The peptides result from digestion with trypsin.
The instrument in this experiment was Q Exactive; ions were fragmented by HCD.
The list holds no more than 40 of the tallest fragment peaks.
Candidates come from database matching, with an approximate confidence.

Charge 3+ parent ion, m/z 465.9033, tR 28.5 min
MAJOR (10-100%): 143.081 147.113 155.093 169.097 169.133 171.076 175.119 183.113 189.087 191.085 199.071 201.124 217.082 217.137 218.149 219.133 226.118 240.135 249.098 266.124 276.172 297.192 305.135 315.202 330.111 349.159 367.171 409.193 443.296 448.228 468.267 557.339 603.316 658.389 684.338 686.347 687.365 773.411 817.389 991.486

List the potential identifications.
FKESMDTNKPAK
Probability correct: 99%

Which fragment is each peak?
147.113	y1
201.124	y2-NH3
218.149	y2
276.172	b2
297.192	y3-H2O
315.202	y3
443.296	y4
557.339	y5
658.389	y6
773.411	y7
991.486	y9

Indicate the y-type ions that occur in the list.
y1, y2, y3, y4, y5, y6, y7 and y9.

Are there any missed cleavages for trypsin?
The sequence shows 1: after K2.